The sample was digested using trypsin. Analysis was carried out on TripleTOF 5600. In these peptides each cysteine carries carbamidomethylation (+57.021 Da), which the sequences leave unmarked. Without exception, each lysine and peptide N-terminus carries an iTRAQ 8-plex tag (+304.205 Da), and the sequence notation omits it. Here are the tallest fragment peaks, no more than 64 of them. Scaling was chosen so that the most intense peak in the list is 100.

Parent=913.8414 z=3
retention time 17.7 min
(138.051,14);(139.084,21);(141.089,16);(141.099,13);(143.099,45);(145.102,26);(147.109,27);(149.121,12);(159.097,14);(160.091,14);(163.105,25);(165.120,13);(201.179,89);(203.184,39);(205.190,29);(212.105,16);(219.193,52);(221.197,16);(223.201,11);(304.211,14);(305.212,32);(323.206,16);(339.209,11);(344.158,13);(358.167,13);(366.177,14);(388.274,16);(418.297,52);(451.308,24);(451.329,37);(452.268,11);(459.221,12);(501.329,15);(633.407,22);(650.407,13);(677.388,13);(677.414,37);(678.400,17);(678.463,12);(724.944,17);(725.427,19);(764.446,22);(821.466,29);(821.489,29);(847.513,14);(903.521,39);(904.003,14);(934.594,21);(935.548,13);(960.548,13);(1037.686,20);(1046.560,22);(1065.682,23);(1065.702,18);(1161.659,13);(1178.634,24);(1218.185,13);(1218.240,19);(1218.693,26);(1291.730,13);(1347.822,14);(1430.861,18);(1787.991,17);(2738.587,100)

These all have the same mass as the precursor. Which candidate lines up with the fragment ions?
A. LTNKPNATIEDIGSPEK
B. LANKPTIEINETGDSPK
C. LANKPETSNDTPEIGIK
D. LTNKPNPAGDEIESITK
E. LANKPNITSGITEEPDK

A: LTNKPNATIEDIGSPEK.

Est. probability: 0.99
Peak labels:
677.414  y3
339.209  y3 2+
764.446  y4
821.466  y5
1178.634  y8
1291.730  y9
1161.659  y16 2+
418.297  b1
1065.682  b4
1347.822  b7
724.944  b8 2+
903.521  b11 2+
501.329  b2-H2O
1430.861  b8-H2O
1787.991  b11-H2O
305.212  tag ion